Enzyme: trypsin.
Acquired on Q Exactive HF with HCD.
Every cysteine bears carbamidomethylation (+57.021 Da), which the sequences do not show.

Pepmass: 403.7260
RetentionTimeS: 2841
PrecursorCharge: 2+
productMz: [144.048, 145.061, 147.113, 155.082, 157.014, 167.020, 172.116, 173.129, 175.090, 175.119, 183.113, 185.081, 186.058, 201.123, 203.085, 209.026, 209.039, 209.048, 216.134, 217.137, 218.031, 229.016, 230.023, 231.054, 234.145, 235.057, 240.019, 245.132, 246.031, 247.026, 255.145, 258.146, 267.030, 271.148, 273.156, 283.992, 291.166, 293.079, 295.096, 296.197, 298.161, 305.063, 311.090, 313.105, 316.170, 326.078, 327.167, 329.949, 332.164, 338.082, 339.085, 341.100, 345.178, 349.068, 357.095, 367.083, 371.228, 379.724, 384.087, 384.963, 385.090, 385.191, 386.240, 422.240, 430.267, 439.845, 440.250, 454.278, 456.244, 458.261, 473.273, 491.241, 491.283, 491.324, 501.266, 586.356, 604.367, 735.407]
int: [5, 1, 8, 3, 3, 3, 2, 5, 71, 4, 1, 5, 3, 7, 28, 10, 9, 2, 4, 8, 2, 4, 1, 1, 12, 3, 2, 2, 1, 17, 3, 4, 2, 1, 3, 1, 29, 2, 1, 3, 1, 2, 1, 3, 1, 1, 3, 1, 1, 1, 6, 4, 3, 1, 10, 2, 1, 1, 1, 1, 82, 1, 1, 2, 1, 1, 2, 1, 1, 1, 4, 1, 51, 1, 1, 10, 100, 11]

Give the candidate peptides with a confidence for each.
{"AMLSLGSK": 0.99}

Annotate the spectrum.
145.06 int GS, 147.11 y1, 173.13 int LS-CO, 175.09 a2, 183.11 int LS-H2O, 201.12 int LS, 203.09 b2, 216.13 y2-H2O, 217.14 int ML-CO, 234.15 y2, 245.13 int ML, 258.15 int SLG, 273.16 y3-H2O, 291.17 y3, 298.16 b3-H2O, 316.17 b3, 332.16 int MLS, 345.18 int SLGS, 371.23 int LSLG, 385.19 b4-H2O, 386.24 y4-H2O, 473.27 y5-H2O, 491.28 y5, 586.36 y6-H2O, 604.37 y6, 735.41 y7

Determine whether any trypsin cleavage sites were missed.
Count: 0.

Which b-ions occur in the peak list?
b2 and b3.